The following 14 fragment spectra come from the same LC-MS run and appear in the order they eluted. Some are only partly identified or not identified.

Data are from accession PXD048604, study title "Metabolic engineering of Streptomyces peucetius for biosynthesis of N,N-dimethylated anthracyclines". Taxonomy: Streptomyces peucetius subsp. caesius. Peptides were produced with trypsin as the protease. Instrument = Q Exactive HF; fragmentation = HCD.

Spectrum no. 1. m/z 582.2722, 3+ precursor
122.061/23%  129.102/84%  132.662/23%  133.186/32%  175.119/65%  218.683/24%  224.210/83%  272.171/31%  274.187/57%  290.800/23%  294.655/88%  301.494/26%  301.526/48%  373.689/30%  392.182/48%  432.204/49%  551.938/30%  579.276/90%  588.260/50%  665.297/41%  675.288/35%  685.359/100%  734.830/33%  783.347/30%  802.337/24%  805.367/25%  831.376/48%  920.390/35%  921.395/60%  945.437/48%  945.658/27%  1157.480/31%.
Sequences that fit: {"VC[+57.0215]RGDSVGNPDRPC[+57.0215]R": "99%"}
Molecular formula: C67H113N27O24S2
Mass error: +3.1 ppm
Observed mass: 1743.795 Da
Termini: one end was not made by the enzyme
Peak assignments:
175.12	y1
432.20	y3
294.66	y4 2+
579.28	y10 2+
665.30	y12 2+
588.26	b5
675.29	b6
831.38	b8
945.44	b9
1157.48	b11
783.35	y6-NH3
392.18	y6-NH3 2+
734.83	y13-NH3 2+

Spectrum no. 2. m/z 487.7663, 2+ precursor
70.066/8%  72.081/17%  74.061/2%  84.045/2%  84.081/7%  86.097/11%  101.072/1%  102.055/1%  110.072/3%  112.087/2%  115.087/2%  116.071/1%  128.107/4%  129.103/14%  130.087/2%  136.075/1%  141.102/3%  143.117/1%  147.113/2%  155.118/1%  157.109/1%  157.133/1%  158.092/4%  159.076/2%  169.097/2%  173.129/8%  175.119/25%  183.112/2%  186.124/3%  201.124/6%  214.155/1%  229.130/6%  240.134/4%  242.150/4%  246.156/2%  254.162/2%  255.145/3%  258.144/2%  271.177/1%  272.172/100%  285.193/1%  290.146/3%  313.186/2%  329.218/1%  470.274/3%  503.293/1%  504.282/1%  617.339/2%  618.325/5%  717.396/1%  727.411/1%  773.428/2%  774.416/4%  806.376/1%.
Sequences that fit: {"VTGVNTIN[+0.9840]R": "95%"}
Molecular formula: C40H71N13O15
Mass error: -1.2 ppm
Taxon: Streptomyces peucetius
Observed mass: 973.518 Da
Peak assignments:
175.12	y1
290.15	y2
504.28	y4
618.33	y5
717.40	y6
774.42	y7
201.12	b2
258.14	b3
157.11	y1-H2O
158.09	y1-NH3
183.11	b2-H2O
240.13	b3-H2O
173.13	a2
72.08	V immonium
74.06	T immonium
86.10	L/I immonium
112.09	R-NH3 immonium

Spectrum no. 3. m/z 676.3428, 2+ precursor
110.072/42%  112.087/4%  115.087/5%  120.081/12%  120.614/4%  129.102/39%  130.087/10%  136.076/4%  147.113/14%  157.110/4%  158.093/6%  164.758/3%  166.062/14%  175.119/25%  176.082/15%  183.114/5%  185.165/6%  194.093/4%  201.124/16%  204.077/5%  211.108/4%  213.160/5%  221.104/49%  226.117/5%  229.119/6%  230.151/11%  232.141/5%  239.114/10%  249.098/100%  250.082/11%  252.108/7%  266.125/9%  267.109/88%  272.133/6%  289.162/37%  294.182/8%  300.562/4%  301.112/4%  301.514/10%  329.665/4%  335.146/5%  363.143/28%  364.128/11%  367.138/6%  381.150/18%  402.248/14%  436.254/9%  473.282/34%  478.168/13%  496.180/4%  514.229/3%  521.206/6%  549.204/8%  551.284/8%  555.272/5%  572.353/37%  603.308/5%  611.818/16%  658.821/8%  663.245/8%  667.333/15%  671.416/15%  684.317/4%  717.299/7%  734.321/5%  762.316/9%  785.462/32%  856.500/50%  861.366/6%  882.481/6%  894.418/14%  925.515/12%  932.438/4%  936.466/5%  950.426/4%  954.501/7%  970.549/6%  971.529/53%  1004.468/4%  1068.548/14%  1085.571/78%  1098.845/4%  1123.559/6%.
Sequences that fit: {"EHNN[+0.9840]ANVVAIGGR": "99%"}
Molecular formula: C55H90N20O20
Mass error: +5.2 ppm
Taxon: Streptomyces peucetius
Observed mass: 1350.671 Da
Peak assignments:
175.12	y1
232.14	y2
289.16	y3
402.25	y4
473.28	y5
572.35	y6
671.42	y7
785.46	y8
856.50	y9
971.53	y10
1085.57	y11
611.82	y12 2+
267.11	b2
381.15	b3
496.18	b4
950.43	b9
157.11	y1-H2O
158.09	y1-NH3
272.13	y3-NH3
954.50	y10-NH3
1068.55	y11-NH3
603.31	y12-NH3 2+
249.10	b2-H2O
363.14	b3-H2O
364.13	b3-NH3
478.17	b4-H2O
549.20	b5-H2O
663.25	b6-H2O
762.32	b7-H2O
239.11	a2
667.33	precursor-H2O 2+
252.11	HN internal
301.11	NN[+0.9840]A internal
367.14	HNN[+0.9840] internal
110.07	H immonium
112.09	R-NH3 immonium

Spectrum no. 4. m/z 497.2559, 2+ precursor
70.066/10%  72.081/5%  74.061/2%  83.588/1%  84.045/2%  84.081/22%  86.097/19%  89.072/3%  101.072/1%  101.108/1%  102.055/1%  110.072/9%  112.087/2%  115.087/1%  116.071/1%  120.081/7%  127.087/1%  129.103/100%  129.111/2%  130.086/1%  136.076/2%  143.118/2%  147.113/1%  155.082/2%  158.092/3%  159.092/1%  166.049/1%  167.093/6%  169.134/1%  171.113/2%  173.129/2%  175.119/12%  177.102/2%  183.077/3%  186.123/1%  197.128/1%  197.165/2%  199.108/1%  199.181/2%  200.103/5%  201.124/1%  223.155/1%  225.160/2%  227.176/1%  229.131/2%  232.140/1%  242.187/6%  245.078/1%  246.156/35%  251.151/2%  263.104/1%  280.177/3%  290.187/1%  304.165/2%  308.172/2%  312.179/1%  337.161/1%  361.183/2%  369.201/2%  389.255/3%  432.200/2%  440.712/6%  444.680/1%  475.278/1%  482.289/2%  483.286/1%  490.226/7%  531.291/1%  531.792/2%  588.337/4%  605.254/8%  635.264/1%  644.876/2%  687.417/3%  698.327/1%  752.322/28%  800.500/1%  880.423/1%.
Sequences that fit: {"LKFDEDAR": "99%"}
Molecular formula: C43H68N12O15
Mass error: +4.6 ppm
Taxon: Streptomyces peucetius
Observed mass: 992.497 Da
Termini: one end was not made by the enzyme
Peak assignments:
175.12	y1
246.16	y2
361.18	y3
490.23	y4
605.25	y5
752.32	y6
880.42	y7
440.71	y7 2+
242.19	b2
389.26	b3
158.09	y1-NH3
229.13	y2-NH3
432.20	y7-NH3 2+
225.16	b2-NH3
84.05	E-H2O immonium
84.08	K-NH3 immonium
86.10	L/I immonium
101.11	K immonium
102.06	E immonium
112.09	R-NH3 immonium
120.08	F immonium

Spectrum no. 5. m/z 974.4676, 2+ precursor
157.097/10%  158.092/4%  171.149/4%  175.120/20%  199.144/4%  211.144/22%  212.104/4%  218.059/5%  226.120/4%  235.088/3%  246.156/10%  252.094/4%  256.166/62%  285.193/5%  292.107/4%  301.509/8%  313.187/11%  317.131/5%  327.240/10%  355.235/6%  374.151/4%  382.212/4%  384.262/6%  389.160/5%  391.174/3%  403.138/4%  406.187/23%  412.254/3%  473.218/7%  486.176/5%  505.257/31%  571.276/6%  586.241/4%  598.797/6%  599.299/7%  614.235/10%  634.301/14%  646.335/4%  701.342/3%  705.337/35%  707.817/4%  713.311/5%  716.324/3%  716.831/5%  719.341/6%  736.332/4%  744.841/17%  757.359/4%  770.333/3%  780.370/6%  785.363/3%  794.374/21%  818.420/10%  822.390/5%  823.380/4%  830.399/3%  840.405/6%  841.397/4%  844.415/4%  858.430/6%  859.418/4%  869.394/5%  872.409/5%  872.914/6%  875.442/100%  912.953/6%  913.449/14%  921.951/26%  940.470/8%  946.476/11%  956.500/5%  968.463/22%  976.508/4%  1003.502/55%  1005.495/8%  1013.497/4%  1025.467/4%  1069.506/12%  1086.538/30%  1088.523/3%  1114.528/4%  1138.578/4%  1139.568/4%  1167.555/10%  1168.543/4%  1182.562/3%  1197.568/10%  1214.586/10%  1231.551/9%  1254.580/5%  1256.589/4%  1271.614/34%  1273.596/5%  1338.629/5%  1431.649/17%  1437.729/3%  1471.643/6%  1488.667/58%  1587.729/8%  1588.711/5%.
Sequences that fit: unknown
Observed mass: 1946.921 Da

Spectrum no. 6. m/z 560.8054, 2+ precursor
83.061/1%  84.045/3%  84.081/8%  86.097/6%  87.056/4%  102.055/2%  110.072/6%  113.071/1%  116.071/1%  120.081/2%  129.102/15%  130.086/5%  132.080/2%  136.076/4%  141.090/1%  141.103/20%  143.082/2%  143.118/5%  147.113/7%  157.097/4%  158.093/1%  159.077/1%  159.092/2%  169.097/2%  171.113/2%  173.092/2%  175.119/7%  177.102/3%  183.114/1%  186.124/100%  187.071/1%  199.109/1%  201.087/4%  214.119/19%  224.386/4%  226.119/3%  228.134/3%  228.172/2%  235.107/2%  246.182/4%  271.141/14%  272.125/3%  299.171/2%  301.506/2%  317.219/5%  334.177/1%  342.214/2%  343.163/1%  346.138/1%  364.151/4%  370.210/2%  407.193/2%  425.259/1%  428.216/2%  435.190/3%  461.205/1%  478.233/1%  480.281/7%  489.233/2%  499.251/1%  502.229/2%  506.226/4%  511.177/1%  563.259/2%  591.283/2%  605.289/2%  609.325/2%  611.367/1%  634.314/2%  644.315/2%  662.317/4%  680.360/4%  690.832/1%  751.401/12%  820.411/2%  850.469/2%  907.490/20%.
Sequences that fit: {"[+57.0215]-GVGVAAEYAVK": "70%", "something else": "30%"}
Observed mass: 1119.596 Da
Peak assignments:
147.11	y1
246.18	y2
317.22	y3
480.28	y4
609.33	y5
680.36	y6
751.40	y7
850.47	y8
907.49	y9
214.12	b2
271.14	b3
370.21	b4
129.10	y1-H2O
130.09	y1-NH3
228.17	y2-H2O
87.06	a1
186.12	a2
342.21	a4
143.08	AA internal
143.12	VA-CO internal
157.10	VG internal
171.11	VA internal
173.09	AE-CO internal
201.09	AE internal
228.13	GVA internal
235.11	YA internal
272.13	AAE internal
299.17	GVAA internal
334.18	YAV internal
346.14	AEY-H2O internal
364.15	AEY internal
435.19	AAEY internal
84.05	E-H2O immonium
84.08	K-NH3 immonium
102.06	E immonium
136.08	Y immonium

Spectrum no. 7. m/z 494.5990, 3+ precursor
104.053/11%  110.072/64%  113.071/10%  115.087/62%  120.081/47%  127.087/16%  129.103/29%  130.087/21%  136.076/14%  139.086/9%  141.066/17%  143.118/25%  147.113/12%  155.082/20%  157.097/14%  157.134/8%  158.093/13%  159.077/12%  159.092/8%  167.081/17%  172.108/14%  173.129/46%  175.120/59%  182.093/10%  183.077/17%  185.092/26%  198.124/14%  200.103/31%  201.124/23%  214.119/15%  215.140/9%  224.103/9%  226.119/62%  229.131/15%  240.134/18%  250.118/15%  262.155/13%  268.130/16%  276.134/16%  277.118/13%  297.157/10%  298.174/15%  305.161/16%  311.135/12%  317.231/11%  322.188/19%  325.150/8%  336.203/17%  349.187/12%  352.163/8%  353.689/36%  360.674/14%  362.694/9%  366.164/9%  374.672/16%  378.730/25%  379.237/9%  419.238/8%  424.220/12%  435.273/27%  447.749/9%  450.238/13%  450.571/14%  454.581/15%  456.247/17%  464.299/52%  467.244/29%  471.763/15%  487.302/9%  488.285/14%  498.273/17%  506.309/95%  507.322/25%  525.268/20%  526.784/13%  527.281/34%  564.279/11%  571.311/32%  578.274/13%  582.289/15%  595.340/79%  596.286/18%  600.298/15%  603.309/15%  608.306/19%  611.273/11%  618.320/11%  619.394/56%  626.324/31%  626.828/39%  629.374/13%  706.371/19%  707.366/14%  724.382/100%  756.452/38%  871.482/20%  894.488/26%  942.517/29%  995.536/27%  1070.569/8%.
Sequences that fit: {"GGPQAQADHLALFR with an M+1 precursor": "90%"}
Molecular formula: C65H101N21O19
Observed mass: 1480.775 Da (M+1 peak)
Peak assignments:
175.12	y1
322.19	y2
435.27	y3
506.31	y4
619.39	y5
756.45	y6
378.73	y6 2+
871.48	y7
942.52	y8
471.76	y8 2+
1070.57	y9
571.31	y10 2+
456.25	y12 3+
158.09	y1-NH3
305.16	y2-NH3
526.78	y9-H2O 2+
527.28	y9-NH3 2+
626.83	y11-NH3 2+
297.16	PQA internal
110.07	H immonium
120.08	F immonium

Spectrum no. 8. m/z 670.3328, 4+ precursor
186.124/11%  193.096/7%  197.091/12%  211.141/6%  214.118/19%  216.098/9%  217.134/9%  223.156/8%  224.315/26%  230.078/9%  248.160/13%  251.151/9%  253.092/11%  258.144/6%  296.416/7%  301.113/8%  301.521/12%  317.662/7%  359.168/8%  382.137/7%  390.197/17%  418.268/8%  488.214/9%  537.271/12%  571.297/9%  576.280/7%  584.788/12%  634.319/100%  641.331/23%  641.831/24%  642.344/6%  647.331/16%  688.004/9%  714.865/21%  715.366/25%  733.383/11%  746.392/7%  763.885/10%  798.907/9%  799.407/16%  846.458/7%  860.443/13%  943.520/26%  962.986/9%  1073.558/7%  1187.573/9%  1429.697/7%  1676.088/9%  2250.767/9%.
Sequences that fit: {"VDTGMIHINDGTVHDEPIVPFGGEK with an M+1 precursor": "90%"}
Molecular formula: C117H181N31O39S
Taxon: Streptomyces peucetius
Observed mass: 2677.302 Da (M+1 peak)
Peak assignments:
390.20	y4
537.27	y5
634.32	y6
317.66	y6 2+
733.38	y7
846.46	y8
943.52	y9
1187.57	y11
258.14	y2-H2O
715.37	y7-H2O
197.09	b2-H2O
359.17	PFGG internal
382.14	HDE internal
488.21	PFGGE internal

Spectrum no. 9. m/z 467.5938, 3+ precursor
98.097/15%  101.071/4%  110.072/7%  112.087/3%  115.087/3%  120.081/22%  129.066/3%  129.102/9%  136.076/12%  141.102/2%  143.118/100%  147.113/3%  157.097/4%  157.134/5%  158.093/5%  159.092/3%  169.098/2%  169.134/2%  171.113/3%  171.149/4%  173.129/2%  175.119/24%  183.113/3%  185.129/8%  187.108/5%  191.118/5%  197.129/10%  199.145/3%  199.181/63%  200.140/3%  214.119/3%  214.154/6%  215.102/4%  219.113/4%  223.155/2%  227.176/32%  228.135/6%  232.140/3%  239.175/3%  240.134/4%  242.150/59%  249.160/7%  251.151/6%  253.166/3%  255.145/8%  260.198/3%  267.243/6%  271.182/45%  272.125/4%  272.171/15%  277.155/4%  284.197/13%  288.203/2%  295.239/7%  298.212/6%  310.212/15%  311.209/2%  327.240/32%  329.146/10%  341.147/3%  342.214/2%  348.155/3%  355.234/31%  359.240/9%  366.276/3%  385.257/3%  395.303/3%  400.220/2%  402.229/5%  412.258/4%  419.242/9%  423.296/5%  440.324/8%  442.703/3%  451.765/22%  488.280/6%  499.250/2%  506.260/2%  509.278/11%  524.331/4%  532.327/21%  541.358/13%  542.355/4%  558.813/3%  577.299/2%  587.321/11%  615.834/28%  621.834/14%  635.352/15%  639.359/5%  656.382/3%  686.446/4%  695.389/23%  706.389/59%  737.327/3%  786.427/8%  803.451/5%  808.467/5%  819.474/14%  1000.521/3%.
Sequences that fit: {"[+57.0215]-LGGVDVFDLRPR": "85%", "something else": "15%"}
Molecular formula: C62H101N19O18
Mass error: +1.7 ppm
Observed mass: 1399.760 Da
Peak assignments:
175.12	y1
272.17	y2
541.36	y4
271.18	y4 2+
656.38	y5
803.45	y6
402.23	y6 2+
451.77	y7 2+
509.28	y8 2+
558.81	y9 2+
587.32	y10 2+
615.83	y11 2+
171.11	b1
228.14	b2
499.25	b5
158.09	y1-NH3
255.15	y2-NH3
524.33	y4-NH3
639.36	y5-NH3
786.43	y6-NH3
1000.52	y8-NH3
143.12	a1
200.14	a2
214.12	GGV internal
272.13	GVD internal
329.15	GGVD internal
112.09	R-NH3 immonium
120.08	F immonium

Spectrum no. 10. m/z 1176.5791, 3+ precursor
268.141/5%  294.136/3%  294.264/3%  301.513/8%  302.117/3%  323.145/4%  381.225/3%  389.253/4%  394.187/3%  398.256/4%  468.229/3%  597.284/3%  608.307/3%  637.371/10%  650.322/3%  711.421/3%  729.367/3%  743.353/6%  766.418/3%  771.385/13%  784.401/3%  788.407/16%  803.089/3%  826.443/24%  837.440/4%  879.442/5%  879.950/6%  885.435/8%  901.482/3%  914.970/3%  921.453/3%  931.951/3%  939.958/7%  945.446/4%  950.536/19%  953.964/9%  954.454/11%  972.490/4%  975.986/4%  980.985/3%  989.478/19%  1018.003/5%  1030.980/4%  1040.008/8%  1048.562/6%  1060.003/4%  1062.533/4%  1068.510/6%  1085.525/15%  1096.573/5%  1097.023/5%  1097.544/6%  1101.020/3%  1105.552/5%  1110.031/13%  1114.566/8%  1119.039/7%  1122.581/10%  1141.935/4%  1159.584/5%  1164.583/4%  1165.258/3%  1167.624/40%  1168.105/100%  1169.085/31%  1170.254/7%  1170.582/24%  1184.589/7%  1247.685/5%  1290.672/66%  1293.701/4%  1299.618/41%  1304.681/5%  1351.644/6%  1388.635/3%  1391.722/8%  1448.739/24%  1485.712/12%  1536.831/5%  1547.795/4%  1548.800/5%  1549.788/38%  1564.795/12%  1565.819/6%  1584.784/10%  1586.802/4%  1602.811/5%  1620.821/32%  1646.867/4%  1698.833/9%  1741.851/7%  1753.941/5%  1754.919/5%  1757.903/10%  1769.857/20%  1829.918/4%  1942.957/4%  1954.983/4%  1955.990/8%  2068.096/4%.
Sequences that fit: {"ALEAGRIDGSDVDWVNAHATGTPAGDLAEFTTLR with an M+1 precursor": "99%"}
Molecular formula: C152H236N44O53
Observed mass: 3526.715 Da (M+1 peak)
Peak assignments:
389.25	y3
637.37	y5
766.42	y6
837.44	y7
950.54	y8
1122.58	y10
1290.67	y12
1391.72	y13
1448.74	y14
1549.79	y15
1620.82	y16
1757.90	y17
879.44	y17 2+
914.97	y18 2+
1942.96	y19
1114.57	y21 2+
711.42	b7
826.44	b8
1085.53	b11
1184.59	b12
1299.62	b13
650.32	b13 2+
1485.71	b14
743.35	b14 2+
1584.78	b15
1698.83	b16
1769.86	b17
885.44	b17 2+
953.96	b18 2+
989.48	b19 2+
1040.01	b20 2+
1068.51	b21 2+
1119.04	b22 2+
1105.55	y10-NH3
1602.81	y16-H2O
945.45	b18-NH3 2+
980.99	b19-NH3 2+
1030.98	b20-H2O 2+
1060.00	b21-NH3 2+
1110.03	b22-H2O 2+
1741.85	a17
1170.25	precursor-H2O 3+
1170.58	precursor-NH3 3+
302.12	DW internal
394.19	NAHA internal
398.26	AGRI internal
879.95	y17 2+ iso1

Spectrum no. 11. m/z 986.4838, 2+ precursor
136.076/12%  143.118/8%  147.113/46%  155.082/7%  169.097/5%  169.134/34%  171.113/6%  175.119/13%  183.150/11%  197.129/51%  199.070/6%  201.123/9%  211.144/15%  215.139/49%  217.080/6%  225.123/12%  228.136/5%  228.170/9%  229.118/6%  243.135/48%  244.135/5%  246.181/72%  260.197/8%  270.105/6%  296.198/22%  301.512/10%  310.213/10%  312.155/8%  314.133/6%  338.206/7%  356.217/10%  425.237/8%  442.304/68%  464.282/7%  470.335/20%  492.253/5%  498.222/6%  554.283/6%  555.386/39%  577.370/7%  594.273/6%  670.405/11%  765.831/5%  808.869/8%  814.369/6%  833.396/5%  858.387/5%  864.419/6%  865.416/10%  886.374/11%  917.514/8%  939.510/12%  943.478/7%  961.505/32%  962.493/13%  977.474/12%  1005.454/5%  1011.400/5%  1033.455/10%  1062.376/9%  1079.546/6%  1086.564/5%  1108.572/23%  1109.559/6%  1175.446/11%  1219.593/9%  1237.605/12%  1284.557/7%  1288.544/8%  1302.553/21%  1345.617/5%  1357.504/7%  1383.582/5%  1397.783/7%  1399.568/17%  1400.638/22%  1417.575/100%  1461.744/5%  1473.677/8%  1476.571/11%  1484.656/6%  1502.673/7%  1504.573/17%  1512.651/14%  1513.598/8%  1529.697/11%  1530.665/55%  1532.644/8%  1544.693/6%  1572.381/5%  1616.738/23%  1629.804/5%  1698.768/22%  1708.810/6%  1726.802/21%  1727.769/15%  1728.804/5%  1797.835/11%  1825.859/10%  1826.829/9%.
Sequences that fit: {"ELLSEYEFPGDDLPVVK + a sodium ion in place of a proton (+21.982 Da) (site open)": "90%"}
Taxon: Streptomyces peucetius
Observed mass: 1970.953 Da
Peak assignments:
147.11	y1
246.18	y2
442.30	y4
555.39	y5
670.41	y6
939.51	y9
1086.56	y10
1237.61	y11
1529.70	y13
1616.74	y14
808.87	y14 2+
865.42	y15 2+
243.14	b2
356.22	b3
886.37	b7
1033.46	b8
1302.55	b11
1417.58	b12
1530.67	b13
1726.80	b15
1825.86	b16
228.17	y2-H2O
1219.59	y11-H2O
225.12	b2-H2O
338.21	b3-H2O
425.24	b4-H2O
554.28	b5-H2O
1284.56	b11-H2O
1399.57	b12-H2O
1512.65	b13-H2O
215.14	a2
858.39	a7
1005.45	a8
1502.67	a13
977.47	precursor-H2O 2+
155.08	PG internal
169.13	PV-CO internal
183.15	LP-CO internal
197.13	PV internal
199.07	SE-H2O internal
201.12	LS internal
211.14	LP internal
217.08	SE internal
229.12	DL internal
296.20	PVV internal
310.21	LPV internal
498.22	PGDDL internal
136.08	Y immonium

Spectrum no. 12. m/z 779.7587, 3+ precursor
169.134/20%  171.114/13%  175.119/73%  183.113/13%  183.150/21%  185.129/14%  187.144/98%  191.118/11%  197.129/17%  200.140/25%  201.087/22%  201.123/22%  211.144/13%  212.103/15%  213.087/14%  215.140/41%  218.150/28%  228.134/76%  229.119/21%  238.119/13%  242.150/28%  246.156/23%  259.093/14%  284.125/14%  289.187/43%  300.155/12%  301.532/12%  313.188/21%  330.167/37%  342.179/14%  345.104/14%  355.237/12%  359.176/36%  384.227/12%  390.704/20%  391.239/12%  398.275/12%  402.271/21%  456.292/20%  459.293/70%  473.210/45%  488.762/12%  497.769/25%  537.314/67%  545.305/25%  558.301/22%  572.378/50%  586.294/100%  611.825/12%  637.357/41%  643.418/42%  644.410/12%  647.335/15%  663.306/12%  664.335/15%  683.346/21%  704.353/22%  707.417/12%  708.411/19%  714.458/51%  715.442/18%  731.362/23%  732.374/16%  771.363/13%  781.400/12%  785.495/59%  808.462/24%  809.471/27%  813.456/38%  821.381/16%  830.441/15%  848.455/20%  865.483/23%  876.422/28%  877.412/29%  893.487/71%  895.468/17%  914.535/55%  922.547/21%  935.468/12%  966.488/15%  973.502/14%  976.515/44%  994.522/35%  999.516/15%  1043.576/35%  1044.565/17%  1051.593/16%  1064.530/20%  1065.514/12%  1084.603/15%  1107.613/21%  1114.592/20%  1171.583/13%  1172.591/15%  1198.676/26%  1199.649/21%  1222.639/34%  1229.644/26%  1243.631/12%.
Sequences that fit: {"DSNRLPPITLDAEEAAALGLAAK with an M+1 precursor": "99%"}
Molecular formula: C101H170N28O35
Taxon: Streptomyces peucetius
Observed mass: 2336.254 Da (M+1 peak)
Peak assignments:
218.15	y2
289.19	y3
402.27	y4
459.29	y5
572.38	y6
643.42	y7
714.46	y8
785.50	y9
914.54	y10
1043.58	y11
1114.59	y12
1229.64	y13
473.21	b4
586.29	b5
683.35	b6
342.18	b6 2+
390.70	b7 2+
893.49	b8
994.52	b9
497.77	b9 2+
1107.61	b10
1222.64	b11
611.83	b11 2+
647.34	b12 2+
200.14	y2-H2O
201.12	y2-NH3
976.52	b9-H2O
488.76	b9-H2O 2+
545.31	b10-H2O 2+
558.30	a5
242.15	ALG internal
300.16	LDA internal
313.19	AALG internal
330.17	TLD internal
637.36	PPITLD internal

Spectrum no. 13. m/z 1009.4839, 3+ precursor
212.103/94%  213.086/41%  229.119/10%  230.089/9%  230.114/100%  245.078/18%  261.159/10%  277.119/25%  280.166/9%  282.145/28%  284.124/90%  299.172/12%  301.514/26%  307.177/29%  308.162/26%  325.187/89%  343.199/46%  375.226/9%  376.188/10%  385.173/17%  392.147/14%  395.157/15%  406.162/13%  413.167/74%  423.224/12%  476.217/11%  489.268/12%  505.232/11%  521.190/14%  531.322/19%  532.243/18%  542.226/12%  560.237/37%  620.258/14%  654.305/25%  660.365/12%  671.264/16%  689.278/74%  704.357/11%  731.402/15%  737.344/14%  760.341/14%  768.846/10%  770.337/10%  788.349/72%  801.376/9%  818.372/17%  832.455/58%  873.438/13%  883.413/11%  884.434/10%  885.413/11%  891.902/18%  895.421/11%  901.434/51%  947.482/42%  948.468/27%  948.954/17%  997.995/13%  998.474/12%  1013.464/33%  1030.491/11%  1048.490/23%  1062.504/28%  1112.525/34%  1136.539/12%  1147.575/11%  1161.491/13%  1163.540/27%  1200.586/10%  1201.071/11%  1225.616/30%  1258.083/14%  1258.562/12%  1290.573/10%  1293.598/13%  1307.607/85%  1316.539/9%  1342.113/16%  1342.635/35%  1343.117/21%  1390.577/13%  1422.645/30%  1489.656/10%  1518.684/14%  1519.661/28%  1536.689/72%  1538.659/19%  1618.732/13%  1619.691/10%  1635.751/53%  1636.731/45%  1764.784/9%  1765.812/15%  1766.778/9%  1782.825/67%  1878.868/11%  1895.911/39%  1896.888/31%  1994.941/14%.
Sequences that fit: {"QTLPADEFEVLFVNDGSTDDTAERLDK with an M+1 precursor": "99%"}
Molecular formula: C130H201N33O50
Observed mass: 3025.430 Da (M+1 peak)
Peak assignments:
375.23	y3
531.32	y4
660.37	y5
731.40	y6
832.46	y7
947.48	y8
1062.50	y9
1163.54	y10
1307.61	y12
654.31	y12 2+
1422.65	y13
1536.69	y14
768.85	y14 2+
1635.75	y15
818.37	y15 2+
1782.83	y16
891.90	y16 2+
1895.91	y17
948.47	y17 2+
1994.94	y18
998.00	y18 2+
1200.59	y21 2+
1258.08	y22 2+
1293.60	y23 2+
1342.11	y24 2+
230.11	b2
343.20	b3
1290.57	y12-NH3
1518.68	y14-H2O
1519.66	y14-NH3
760.34	y14-NH3 2+
1618.73	y15-NH3
1764.78	y16-H2O
1765.81	y16-NH3
883.41	y16-NH3 2+
1878.87	y17-NH3
212.10	b2-H2O
213.09	b2-NH3
325.19	b3-H2O
423.22	b4-NH3
737.34	b7-H2O
885.41	b8-NH3
1013.46	b9-H2O
1112.53	b10-H2O
1225.62	b11-H2O
229.12	EV internal
245.08	DE internal
261.16	LF internal
277.12	EF internal
284.12	PAD internal
376.19	FEV internal
392.15	DEF internal
406.16	EFE internal
413.17	PADE internal
476.22	FVND internal
489.27	FEVL internal
505.23	EFEV internal
521.19	DEFE internal
560.24	PADEF internal
689.28	PADEFE internal

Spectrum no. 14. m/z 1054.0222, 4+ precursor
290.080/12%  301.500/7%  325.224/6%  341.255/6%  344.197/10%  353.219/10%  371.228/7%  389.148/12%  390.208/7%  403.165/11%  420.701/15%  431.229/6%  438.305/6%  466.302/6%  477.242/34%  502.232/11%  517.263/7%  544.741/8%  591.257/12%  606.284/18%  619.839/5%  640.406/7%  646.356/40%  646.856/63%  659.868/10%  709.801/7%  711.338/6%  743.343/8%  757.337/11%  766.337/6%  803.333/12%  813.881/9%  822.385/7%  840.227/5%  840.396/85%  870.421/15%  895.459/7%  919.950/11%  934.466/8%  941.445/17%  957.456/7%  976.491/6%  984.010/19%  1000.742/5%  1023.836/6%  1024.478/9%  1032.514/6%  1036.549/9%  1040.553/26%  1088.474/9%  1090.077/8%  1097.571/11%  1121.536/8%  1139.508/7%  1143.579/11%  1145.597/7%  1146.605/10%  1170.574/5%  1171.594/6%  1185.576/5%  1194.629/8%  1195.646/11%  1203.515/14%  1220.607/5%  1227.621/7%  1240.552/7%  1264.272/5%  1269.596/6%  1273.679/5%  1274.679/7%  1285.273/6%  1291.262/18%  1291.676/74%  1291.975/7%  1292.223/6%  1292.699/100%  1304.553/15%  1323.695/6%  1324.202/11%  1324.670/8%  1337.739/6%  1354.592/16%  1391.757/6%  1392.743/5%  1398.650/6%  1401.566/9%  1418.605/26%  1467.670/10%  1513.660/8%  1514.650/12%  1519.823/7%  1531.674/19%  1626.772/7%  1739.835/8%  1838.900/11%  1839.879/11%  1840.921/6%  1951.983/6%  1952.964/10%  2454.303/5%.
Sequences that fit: {"VLKPVFSC[+57.0215]PDPIRGGDDILVLC[+57.0215]EVLNTDM[+15.9949]TPHESNTR with an M+2 precursor": "99%"}
Molecular formula: C180H292N50O60S3
Observed mass: 4212.060 Da (M+2 peak)
Peak assignments:
390.21	y3
477.24	y4
606.28	y5
743.34	y6
840.40	y7
420.70	y7 2+
941.45	y8
1088.47	y9
544.74	y9 2+
1203.52	y10
1304.55	y11
1418.61	y12
709.80	y12 2+
1531.67	y13
766.34	y13 2+
711.34	y18 3+
341.26	b3
438.31	b4
1143.58	b10
984.01	b18 2+
1040.55	b19 2+
1090.08	b20 2+
1146.61	b21 2+
822.39	y7-H2O
1024.48	y9-CH4SO
1139.51	y10-CH4SO
1240.55	y11-CH4SO
1354.59	y12-CH4SO
1401.57	y12-NH3
1513.66	y13-H2O
1514.65	y13-NH3
757.34	y13-H2O 2+
1170.57	y20-H2O 2+
325.22	KPV internal
344.20	PVF internal
389.15	C[+57.0215]EV internal
403.17	LC[+57.0215]E internal
431.23	PVFS internal
502.23	VLC[+57.0215]E internal
591.26	PVFSC[+57.0215] internal